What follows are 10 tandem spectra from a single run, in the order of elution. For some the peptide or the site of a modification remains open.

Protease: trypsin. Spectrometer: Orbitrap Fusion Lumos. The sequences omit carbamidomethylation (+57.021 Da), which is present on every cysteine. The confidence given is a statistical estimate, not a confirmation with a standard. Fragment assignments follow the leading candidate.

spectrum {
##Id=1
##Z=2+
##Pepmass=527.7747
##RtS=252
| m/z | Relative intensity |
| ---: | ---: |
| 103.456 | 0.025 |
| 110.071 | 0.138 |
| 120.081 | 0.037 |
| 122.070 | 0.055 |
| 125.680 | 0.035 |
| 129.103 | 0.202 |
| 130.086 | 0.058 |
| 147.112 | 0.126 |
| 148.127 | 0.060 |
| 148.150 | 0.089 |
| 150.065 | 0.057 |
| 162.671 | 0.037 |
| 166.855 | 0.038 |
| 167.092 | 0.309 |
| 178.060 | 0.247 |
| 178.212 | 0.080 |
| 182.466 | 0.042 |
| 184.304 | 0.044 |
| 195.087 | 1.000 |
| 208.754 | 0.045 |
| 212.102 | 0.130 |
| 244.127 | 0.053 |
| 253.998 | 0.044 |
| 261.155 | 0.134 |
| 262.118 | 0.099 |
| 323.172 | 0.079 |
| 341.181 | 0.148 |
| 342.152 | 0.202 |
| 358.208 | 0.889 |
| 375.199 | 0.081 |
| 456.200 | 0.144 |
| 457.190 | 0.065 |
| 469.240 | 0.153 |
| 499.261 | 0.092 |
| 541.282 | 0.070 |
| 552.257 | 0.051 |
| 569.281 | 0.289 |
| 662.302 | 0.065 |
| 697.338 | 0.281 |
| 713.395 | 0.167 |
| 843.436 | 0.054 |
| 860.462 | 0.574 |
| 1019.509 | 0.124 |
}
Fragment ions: Imm-H at 110.07, Imm-F at 120.08, y1-H2O at 129.10, y1-NH3 at 130.09, y1 at 147.11, a2 at 167.09, b2 at 195.09, internal-PN at 212.10, y2-NH3 at 244.13, y2 at 261.16, internal-FN at 262.12, y3-NH3 at 341.18, b3 at 342.15, y3 at 358.21, internal-FNI at 375.20, b4 at 456.20, y4-NH3 at 469.24, y8(2+) at 499.26, b5-NH3 at 552.26, b5 at 569.28, b6 at 697.34, y6 at 713.40, y7-NH3 at 843.44, y7 at 860.46
Best candidate: GHFNIQPNK [0.99]
Intensity explained: 81%

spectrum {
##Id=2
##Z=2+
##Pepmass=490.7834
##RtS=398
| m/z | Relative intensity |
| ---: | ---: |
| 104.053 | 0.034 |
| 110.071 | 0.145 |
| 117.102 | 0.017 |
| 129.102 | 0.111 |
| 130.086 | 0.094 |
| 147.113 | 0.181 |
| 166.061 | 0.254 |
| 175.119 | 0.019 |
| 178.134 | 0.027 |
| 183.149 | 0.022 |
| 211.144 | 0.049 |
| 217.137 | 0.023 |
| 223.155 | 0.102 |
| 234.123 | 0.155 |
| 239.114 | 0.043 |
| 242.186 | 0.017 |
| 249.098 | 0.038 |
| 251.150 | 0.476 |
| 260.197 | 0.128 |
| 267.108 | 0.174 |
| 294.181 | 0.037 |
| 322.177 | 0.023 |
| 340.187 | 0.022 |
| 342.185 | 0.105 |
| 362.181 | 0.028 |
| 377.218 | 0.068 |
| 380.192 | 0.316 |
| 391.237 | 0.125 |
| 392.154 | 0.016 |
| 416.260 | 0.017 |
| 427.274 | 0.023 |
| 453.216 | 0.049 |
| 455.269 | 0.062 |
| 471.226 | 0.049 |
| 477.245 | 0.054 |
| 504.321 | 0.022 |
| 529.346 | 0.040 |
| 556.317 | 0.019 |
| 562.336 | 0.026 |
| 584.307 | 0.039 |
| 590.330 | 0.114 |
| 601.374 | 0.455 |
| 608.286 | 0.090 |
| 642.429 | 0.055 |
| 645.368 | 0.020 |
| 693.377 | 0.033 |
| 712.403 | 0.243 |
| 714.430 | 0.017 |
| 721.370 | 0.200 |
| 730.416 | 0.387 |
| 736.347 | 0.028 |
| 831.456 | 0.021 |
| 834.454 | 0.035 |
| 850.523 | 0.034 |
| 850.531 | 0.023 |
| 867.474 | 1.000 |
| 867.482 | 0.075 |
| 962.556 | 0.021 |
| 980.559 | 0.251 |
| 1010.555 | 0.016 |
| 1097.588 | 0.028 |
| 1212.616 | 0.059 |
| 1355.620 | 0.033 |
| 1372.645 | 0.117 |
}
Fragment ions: Imm-M at 104.05, Imm-H at 110.07, y1-H2O at 129.10, y1-NH3 at 130.09, y1 at 147.11, internal-PI-CO at 183.15, internal-PI at 211.14, a2 at 223.16, internal-HE-CO at 239.11, y2-H2O at 242.19, internal-HE-H2O at 249.10, b2 at 251.15, y2 at 260.20, internal-HE at 267.11, internal-EPI-H2O at 322.18, internal-EPI at 340.19, internal-PIM at 342.19, b3-H2O at 362.18, b3 at 380.19, y3 at 391.24, internal-PIML at 455.27, internal-EPIM at 471.23, b4 at 477.25, y4 at 504.32, a5 at 562.34, b5 at 590.33, y5 at 601.37, a6 at 693.38, y6-H2O at 712.40, b6 at 721.37, y6 at 730.42, b7 at 834.45, y7 at 867.47, parent at 980.56
Best candidate: IHEPIMLK [0.99]
Intensity explained: 78%

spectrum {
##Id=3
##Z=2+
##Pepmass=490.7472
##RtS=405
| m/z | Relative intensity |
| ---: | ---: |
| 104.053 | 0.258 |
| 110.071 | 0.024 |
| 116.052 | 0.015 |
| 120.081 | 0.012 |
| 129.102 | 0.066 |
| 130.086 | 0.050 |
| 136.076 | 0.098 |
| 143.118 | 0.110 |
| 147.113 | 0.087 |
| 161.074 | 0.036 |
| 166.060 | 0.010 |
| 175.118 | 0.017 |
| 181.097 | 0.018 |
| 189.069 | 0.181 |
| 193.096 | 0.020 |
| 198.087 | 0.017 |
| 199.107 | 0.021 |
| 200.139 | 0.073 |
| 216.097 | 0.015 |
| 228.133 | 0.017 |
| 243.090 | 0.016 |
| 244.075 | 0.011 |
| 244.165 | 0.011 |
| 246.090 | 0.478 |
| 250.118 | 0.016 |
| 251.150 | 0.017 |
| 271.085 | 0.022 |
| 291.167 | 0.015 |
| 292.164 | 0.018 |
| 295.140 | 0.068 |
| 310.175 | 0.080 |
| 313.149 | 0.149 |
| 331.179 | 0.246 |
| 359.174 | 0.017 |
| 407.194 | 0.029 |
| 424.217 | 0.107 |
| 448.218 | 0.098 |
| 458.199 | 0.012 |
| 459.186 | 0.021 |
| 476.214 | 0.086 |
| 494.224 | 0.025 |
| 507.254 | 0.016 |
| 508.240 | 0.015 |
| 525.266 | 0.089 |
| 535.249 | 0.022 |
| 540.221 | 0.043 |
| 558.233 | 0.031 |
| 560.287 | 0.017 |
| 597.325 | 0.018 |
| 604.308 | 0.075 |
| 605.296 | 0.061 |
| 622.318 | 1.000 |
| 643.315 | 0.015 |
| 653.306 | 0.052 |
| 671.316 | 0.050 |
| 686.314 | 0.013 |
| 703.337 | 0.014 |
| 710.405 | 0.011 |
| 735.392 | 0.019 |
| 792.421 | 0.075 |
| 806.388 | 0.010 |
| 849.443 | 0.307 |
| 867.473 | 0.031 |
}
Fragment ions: Imm-M at 104.05, y1-H2O at 129.10, y1-NH3 at 130.09, y1 at 147.11, b2 at 246.09, a3 at 331.18, b3 at 359.17, internal-STTW at 476.21, y5-H2O at 604.31, y5-NH3 at 605.30, y5 at 622.32
Best candidate: NMLSTTWK [0.45]; or another sequence or form [0.55]

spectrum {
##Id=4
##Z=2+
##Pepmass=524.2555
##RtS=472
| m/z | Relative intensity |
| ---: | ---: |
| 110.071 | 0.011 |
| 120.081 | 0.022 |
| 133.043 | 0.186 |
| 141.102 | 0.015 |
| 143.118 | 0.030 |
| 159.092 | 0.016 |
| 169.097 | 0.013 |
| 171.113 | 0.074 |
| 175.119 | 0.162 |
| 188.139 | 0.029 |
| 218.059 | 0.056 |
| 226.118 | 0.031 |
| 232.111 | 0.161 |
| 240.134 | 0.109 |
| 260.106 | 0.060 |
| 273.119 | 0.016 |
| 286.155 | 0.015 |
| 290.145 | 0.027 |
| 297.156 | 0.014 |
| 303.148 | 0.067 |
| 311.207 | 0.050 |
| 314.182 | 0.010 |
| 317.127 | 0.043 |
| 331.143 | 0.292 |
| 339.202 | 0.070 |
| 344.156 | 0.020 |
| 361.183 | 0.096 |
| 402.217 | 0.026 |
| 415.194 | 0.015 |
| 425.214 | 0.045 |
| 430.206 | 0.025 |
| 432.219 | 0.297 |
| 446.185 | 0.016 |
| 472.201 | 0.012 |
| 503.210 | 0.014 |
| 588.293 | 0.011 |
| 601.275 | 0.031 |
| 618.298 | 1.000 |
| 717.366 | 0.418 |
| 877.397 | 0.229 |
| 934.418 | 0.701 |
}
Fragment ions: Imm-C(cam) at 133.04, a2 at 143.12, Imm-W at 159.09, b2 at 171.11, y1 at 175.12, internal-GC at 218.06, internal-CV-CO at 232.11, internal-CV at 260.11, y2-NH3 at 273.12, internal-VW at 286.16, y2 at 290.15, a3 at 303.15, internal-GCV at 317.13, b3 at 331.14, y3-NH3 at 344.16, y3 at 361.18, y4-NH3 at 415.19, y4 at 432.22, internal-CVW at 446.19, internal-GCVW at 503.21, y5-NH3 at 601.28, y5 at 618.30, y6 at 717.37, y7 at 877.40, y8 at 934.42
Best candidate: IGCVWAADR [0.99]
Intensity explained: 89%

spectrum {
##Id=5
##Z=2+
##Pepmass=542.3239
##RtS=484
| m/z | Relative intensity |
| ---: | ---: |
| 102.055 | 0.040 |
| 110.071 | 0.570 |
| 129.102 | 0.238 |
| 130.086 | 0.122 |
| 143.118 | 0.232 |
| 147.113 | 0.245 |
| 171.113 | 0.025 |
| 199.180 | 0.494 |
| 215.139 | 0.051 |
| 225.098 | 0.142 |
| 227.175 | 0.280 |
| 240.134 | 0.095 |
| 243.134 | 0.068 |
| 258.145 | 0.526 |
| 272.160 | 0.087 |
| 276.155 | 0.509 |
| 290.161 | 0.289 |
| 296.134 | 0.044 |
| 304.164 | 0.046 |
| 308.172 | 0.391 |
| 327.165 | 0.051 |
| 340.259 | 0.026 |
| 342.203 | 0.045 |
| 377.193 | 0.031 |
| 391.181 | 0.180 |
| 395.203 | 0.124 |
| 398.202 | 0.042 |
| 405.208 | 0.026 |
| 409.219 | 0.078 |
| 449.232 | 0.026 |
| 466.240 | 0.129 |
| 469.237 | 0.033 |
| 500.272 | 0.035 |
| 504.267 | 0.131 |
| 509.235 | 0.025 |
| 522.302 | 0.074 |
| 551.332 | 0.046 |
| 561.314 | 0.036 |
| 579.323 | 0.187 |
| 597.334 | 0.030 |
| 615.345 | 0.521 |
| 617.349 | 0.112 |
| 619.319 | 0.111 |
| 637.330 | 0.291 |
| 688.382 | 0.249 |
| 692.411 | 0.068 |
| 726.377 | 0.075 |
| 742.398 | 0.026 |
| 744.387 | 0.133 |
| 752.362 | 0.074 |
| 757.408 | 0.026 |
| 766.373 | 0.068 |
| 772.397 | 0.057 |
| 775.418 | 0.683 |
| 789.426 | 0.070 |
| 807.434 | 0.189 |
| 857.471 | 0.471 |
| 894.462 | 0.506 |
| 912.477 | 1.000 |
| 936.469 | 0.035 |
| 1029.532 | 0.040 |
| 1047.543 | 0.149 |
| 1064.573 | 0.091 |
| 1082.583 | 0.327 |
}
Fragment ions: Imm-E at 102.06, y1-H2O at 129.10, y1-NH3 at 130.09, y1 at 147.11, a2 at 199.18, b2 at 227.18, y3-NH3 at 272.16, internal-PTQ at 327.17, b3 at 340.26, internal-PTQA at 398.20, internal-PTQAA at 469.24, y6-H2O at 597.33, y6 at 615.35, y7-H2O at 726.38, y7 at 744.39, y8 at 857.47
Best candidate: LILEPTQAAK [0.90]
Intensity explained: 26%

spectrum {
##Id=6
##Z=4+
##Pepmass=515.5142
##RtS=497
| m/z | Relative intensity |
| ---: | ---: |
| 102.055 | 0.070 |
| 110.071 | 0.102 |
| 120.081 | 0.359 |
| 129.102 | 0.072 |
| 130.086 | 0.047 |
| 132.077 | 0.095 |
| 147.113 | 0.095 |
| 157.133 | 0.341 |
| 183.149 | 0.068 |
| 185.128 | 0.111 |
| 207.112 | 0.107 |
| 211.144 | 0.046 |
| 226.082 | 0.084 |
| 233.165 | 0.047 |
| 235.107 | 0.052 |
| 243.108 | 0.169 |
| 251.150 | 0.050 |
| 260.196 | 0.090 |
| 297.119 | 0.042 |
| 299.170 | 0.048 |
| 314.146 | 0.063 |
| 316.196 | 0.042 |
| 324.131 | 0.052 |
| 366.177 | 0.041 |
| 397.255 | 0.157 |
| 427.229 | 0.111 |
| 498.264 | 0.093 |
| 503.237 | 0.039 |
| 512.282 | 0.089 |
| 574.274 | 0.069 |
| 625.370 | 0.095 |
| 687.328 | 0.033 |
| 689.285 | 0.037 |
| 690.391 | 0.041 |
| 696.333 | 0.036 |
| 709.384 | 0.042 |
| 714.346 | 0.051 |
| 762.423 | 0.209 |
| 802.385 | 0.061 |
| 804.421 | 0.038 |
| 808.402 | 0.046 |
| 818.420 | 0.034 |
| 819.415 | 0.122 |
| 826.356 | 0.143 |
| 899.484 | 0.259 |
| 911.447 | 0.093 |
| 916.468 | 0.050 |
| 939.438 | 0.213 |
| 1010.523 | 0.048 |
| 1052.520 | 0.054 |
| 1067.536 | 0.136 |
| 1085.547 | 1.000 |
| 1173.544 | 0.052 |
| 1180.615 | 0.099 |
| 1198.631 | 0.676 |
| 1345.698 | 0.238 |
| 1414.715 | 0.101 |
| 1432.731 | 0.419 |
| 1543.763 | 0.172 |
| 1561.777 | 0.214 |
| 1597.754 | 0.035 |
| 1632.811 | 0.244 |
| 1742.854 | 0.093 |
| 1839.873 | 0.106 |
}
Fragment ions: Imm-E at 102.06, Imm-H at 110.07, Imm-F at 120.08, y1-H2O at 129.10, y1-NH3 at 130.09, y1 at 147.11, a2 at 157.13, b2 at 185.13, internal-SF-CO at 207.11, internal-SF at 235.11, internal-NQ at 243.11, internal-HL at 251.15, y2 at 260.20, b3 at 299.17, internal-NQA at 314.15, internal-GEH at 324.13, internal-HLD at 366.18, y3 at 397.26, b4 at 427.23, b5 at 498.26, internal-HHLD at 503.24, y4 at 512.28, y5 at 625.37, b7-H2O at 696.33, b7 at 714.35, y6 at 762.42, y14-NH3(2+) at 808.40, y7 at 899.48, y8-H2O at 1010.52, y9-H2O at 1067.54, y9 at 1085.55, y10-H2O at 1180.62, y10 at 1198.63, y11 at 1345.70, y12-H2O at 1414.72, y12 at 1432.73, y13-H2O at 1543.76, y13 at 1561.78, y14 at 1632.81, y15-H2O at 1742.85
Best candidate: ALNQAESFIGEHHLDHLK [0.99]
Intensity explained: 80%

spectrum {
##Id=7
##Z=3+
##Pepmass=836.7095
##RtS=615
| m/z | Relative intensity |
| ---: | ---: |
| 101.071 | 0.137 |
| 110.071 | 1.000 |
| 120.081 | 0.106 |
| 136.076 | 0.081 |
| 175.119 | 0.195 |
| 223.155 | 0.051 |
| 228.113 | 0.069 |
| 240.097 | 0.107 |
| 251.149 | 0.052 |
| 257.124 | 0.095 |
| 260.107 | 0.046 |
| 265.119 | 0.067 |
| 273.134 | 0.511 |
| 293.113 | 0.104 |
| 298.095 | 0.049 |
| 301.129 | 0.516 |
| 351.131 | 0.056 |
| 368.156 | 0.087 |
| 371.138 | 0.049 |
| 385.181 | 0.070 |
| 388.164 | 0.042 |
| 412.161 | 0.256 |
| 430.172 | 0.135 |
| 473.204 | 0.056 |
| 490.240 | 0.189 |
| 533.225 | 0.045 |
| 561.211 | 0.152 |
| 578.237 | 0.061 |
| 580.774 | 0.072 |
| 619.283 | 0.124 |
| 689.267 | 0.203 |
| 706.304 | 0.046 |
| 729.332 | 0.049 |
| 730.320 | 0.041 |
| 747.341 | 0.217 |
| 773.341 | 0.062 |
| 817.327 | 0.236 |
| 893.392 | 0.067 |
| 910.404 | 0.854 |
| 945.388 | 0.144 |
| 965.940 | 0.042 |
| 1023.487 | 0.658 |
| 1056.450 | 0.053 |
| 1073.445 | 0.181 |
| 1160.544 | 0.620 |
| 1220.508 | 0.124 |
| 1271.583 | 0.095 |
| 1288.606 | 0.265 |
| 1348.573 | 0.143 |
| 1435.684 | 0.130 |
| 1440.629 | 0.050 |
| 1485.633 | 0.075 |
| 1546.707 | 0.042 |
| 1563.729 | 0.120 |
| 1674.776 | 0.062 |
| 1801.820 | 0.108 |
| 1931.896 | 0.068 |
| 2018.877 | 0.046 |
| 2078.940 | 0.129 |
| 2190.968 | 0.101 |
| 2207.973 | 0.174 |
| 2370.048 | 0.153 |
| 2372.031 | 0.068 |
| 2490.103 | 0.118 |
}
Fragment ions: Imm-Q at 101.07, Imm-H at 110.07, Imm-F at 120.08, Imm-Y at 136.08, y1 at 175.12, internal-HL-CO at 223.16, internal-HL at 251.15, internal-QQ at 257.12, internal-MQ at 260.11, internal-YE-CO at 265.12, a2 at 273.13, internal-YE at 293.11, b2 at 301.13, internal-QQQ at 385.18, internal-MQQ at 388.16, b3-H2O at 412.16, b3 at 430.17, y3 at 490.24, b4 at 561.21, y8(2+) at 580.77, y4 at 619.28, b5 at 689.27, y5-H2O at 729.33, y5-NH3 at 730.32, y5 at 747.34, b6 at 817.33, y6 at 910.40, b7 at 945.39, y14-NH3(2+) at 965.94, y7 at 1023.49, b8 at 1073.45, y8 at 1160.54, b9 at 1220.51, y9-NH3 at 1271.58, y9 at 1288.61, b10 at 1348.57, y10 at 1435.68, b11 at 1485.63, y11-NH3 at 1546.71, y11 at 1563.73, y12-NH3 at 1674.78, b15 at 2018.88, y15 at 2078.94, y16-NH3 at 2190.97, y16 at 2207.97
Best candidate: HYEMQQQQFQHLYQEWER [0.99]
Intensity explained: 86%

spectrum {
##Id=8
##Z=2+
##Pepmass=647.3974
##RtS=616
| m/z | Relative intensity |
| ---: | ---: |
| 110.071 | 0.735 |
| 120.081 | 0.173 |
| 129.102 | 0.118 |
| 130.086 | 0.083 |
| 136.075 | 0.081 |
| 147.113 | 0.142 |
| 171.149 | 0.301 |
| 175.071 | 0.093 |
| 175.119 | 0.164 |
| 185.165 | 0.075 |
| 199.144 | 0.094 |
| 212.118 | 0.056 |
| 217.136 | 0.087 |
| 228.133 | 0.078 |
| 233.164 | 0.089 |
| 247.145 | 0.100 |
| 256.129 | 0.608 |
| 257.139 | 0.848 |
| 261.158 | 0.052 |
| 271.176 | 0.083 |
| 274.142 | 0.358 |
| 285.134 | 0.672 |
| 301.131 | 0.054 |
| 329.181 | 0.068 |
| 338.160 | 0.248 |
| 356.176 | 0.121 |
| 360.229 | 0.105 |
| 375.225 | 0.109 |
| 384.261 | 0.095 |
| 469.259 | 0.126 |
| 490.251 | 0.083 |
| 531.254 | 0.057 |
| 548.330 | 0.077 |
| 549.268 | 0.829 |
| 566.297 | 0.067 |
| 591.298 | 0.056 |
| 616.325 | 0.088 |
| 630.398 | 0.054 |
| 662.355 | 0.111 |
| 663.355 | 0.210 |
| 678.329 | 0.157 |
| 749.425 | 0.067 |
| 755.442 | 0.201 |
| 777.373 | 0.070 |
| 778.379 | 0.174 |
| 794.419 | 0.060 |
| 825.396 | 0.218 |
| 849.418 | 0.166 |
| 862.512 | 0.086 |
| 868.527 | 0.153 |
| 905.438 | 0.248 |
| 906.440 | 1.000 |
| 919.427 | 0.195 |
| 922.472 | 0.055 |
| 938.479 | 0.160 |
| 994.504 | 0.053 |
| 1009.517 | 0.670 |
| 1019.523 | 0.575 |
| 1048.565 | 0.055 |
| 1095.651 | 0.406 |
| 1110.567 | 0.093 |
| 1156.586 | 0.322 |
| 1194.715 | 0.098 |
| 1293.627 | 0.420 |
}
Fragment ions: Imm-H at 110.07, y1-H2O at 129.10, y1-NH3 at 130.09, y1 at 147.11, a2 at 171.15, b2 at 199.14, y11(2+) at 548.33, y7 at 755.44, y8 at 868.53, y11 at 1095.65, y12 at 1194.72
Best candidate: VVGGLLSAHLLSK [0.90]
Intensity explained: 18%

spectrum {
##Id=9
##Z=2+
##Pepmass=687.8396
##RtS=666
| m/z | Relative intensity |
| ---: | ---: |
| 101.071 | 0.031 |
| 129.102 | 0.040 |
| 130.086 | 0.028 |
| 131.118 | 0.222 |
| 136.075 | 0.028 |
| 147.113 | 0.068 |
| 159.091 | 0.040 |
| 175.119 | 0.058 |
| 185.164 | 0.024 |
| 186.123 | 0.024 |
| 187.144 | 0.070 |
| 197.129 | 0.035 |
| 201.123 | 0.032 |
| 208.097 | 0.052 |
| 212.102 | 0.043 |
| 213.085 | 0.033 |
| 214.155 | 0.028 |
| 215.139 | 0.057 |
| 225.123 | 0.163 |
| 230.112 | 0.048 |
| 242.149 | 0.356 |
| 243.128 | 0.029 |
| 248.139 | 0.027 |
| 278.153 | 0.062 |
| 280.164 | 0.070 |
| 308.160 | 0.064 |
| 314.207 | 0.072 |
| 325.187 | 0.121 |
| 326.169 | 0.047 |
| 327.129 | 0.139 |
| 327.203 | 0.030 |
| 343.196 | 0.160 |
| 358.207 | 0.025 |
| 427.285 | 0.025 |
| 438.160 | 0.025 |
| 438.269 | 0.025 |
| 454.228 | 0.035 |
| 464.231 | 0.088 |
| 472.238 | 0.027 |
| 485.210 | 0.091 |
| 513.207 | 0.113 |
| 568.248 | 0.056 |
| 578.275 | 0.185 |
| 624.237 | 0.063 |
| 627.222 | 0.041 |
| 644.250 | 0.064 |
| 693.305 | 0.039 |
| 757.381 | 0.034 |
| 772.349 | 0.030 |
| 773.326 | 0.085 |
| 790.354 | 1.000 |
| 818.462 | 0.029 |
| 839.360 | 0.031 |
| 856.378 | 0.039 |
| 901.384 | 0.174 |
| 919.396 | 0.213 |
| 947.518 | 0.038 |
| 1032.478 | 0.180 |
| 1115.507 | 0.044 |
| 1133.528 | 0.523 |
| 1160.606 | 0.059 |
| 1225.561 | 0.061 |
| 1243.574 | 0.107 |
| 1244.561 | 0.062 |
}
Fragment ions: Imm-Q at 101.07, y1-H2O at 129.10, y1-NH3 at 130.09, y1 at 147.11, Imm-W at 159.09, internal-TL-CO at 187.14, internal-TL-H2O at 197.13, internal-QT-H2O at 212.10, internal-PD at 213.09, a2 at 214.16, internal-TL at 215.14, b2-NH3 at 225.12, internal-QT at 230.11, b2 at 242.15, y2 at 278.15, b3-H2O at 325.19, b3-NH3 at 326.17, internal-PDN at 327.13, b3 at 343.20, b4-H2O at 438.27, y3 at 464.23, internal-QTLE at 472.24, internal-PDNW at 513.21, y4 at 578.28, internal-PDNWM at 644.25, y5 at 693.31, y6-H2O at 772.35, y6-NH3 at 773.33, y6 at 790.35, y7-H2O at 901.38, y7 at 919.40, y8 at 1032.48, y9-H2O at 1115.51, y9 at 1133.53, y10-H2O at 1243.57, y10-NH3 at 1244.56
Best candidate: IQTLEPDNWMK [0.99]
Intensity explained: 77%

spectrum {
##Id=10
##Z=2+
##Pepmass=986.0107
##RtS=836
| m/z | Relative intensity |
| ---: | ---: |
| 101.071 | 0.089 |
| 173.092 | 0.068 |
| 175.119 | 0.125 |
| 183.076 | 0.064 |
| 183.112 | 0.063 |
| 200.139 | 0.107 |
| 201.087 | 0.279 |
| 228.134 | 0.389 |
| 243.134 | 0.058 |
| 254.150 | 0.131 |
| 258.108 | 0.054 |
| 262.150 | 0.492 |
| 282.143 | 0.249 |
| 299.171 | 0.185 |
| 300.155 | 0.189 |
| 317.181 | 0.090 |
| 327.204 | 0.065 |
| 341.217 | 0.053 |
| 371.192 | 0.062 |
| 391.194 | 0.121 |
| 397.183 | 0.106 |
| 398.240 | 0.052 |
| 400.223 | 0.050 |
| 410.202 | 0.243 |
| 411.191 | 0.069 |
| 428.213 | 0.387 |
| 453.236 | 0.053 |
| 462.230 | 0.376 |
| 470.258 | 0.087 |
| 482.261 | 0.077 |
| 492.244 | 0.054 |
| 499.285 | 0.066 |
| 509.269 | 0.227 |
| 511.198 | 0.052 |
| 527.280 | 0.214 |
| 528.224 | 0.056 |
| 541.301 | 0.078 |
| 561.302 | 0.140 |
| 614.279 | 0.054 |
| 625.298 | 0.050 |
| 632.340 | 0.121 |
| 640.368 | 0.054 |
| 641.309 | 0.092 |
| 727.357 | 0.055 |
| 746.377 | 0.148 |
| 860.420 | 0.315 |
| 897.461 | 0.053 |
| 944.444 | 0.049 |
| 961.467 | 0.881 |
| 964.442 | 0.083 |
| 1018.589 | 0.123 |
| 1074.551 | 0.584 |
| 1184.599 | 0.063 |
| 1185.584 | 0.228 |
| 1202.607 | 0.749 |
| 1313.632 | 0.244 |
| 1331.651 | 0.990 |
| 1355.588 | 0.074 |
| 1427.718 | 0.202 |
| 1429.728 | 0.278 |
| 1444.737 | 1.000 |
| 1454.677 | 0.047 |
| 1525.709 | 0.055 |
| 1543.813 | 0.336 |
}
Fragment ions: Imm-Q at 101.07, a2 at 173.09, y1 at 175.12, b2-H2O at 183.08, internal-VQ-CO at 200.14, b2 at 201.09, internal-VQ at 228.13, internal-LE at 243.13, internal-EQ at 258.11, y2 at 262.15, b3-H2O at 282.14, internal-AVQ at 299.17, b3 at 300.16, internal-VQV at 327.20, internal-QVL at 341.22, internal-LEQ at 371.19, y3 at 391.19, internal-AVQV at 398.24, b4-H2O at 410.20, b4-NH3 at 411.19, b4 at 428.21, y4 at 462.23, internal-QVLE at 470.26, a5 at 499.29, b5-H2O at 509.27, b5 at 527.28, y5 at 561.30, y6 at 632.34, b6 at 640.37, y7 at 746.38, y8 at 860.42, b8 at 897.46, y9-NH3 at 944.44, y9 at 961.47, y10 at 1074.55, y11-H2O at 1184.60, y11-NH3 at 1185.58, y11 at 1202.61, y12-H2O at 1313.63, y12 at 1331.65, y13-NH3 at 1427.72, y13 at 1444.74, y14 at 1543.81
Best candidate: EAVQVLEQLTNNAVAESR [0.99]
Intensity explained: 86%